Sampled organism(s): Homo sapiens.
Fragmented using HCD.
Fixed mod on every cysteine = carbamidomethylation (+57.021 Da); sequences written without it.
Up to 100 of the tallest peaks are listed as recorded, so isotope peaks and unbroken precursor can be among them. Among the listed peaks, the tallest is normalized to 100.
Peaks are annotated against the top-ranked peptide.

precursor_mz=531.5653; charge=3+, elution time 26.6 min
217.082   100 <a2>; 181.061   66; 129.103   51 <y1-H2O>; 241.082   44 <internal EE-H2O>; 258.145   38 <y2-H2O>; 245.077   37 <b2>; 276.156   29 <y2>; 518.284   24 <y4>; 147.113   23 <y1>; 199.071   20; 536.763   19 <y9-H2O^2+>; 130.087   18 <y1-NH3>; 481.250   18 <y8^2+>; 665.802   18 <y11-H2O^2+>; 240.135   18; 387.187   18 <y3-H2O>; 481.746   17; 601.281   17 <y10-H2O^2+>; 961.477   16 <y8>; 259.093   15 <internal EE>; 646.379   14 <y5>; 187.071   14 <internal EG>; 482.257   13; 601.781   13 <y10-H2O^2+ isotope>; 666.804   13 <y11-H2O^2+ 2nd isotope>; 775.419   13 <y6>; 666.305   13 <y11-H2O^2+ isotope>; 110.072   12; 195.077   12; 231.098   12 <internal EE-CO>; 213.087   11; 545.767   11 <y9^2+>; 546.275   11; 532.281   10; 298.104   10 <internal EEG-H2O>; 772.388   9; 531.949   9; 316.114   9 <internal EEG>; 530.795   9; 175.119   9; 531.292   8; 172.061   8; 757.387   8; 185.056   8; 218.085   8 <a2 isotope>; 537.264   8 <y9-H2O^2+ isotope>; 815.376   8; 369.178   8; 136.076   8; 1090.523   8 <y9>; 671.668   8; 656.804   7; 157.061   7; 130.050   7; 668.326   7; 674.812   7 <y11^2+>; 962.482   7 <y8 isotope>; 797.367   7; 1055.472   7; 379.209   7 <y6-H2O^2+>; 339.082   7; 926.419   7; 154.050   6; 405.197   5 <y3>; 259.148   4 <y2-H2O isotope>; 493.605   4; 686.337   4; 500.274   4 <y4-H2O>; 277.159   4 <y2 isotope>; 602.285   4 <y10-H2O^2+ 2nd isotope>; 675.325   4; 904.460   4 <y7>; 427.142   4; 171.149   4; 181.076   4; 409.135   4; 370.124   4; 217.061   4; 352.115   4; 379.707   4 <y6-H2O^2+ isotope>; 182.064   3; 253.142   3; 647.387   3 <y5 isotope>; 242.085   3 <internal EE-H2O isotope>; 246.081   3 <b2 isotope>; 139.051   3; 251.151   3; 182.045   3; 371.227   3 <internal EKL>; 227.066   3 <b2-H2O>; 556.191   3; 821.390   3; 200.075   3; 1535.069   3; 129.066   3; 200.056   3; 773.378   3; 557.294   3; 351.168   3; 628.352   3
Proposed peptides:
  DEEEEGEEKLEEK (confidence 99%)
Modified residues: none | Elemental formula: C64H101N15O32 | Theoretical neutral mass: 1591.6737 Da | Error: +0.2 ppm | Cleavages seen: 10 of 12 | Organism: Homo sapiens